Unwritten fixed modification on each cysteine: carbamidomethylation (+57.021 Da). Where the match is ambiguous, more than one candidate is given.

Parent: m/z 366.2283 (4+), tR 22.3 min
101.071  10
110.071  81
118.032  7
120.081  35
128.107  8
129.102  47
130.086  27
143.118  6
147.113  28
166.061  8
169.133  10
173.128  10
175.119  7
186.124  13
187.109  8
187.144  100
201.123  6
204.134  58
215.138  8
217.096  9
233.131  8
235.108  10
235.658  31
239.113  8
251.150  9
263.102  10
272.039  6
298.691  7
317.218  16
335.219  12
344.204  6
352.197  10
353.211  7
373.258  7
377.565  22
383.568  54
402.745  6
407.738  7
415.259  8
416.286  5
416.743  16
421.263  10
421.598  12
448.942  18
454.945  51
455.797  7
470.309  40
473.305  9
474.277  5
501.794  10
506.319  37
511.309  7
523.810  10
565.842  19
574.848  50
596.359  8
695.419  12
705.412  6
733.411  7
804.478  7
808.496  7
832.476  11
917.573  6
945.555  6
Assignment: VTIHTARPGIVIGK - 0.99
Modifications: none
Elemental formula: C66H116N20O17
Mass error: +0.9 ppm
Explained intensity: 62%
Backbone bonds with an ion: 9 of 13
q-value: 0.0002
Order taken from the database: A6-I10
Matched peaks: imm(H) at 110.071, y1-H2O at 129.102, y1-NH3 at 130.086, y1 at 147.113, a2 at 173.128, y2-H2O at 186.124, y2-NH3 at 187.109, internal-TI-CO at 187.144, b2 at 201.123, y2 at 204.134, internal-TI at 215.138, internal-HT at 239.113, internal-IH at 251.150, y3 at 317.218, internal-TIH at 352.197, y11+++ at 383.568, y4 at 416.286, y12+++ at 421.263, y12+++ iso1 at 421.598, y13+++ at 454.945, y9++ at 455.797, y10++ at 506.319, b10++ at 523.810, y11-H2O++ at 565.842, y11++ at 574.848

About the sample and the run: Experimental condition: method: data-dependent acquisition. Digestion enzyme: trypsin. Fragmented using HCD.